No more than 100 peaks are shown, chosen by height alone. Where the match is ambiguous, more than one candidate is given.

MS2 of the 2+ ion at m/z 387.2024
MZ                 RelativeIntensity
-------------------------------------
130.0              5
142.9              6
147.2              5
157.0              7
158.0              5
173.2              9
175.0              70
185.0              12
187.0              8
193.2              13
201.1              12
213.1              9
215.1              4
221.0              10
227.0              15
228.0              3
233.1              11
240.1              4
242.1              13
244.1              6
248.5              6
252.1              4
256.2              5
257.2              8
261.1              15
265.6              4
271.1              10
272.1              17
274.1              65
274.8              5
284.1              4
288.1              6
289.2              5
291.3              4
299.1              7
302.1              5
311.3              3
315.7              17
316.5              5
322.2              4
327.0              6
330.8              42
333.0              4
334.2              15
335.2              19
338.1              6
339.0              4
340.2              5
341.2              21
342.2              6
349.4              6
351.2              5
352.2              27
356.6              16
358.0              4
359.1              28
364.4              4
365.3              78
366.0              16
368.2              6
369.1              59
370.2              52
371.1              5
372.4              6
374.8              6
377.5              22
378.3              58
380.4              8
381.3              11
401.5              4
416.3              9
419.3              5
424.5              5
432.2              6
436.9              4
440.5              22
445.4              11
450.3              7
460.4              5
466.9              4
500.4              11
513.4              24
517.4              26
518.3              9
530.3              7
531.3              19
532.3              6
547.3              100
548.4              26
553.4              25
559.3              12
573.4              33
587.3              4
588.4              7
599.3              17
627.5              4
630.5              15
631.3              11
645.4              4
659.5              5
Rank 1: no confident match

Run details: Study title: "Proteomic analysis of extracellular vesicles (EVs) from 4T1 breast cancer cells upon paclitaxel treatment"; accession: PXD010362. Organism(s): Mus musculus. Recorded for this sample: strain: 4T1; material: extracellular vesicles; treatment: paclitaxel; time: 72 h; medium: EV-depleted medium with 5% FBS. MS instrument: LTQ Orbitrap Elite. Low-resolution MS/MS; allow 0.5 m/z on fragment masses.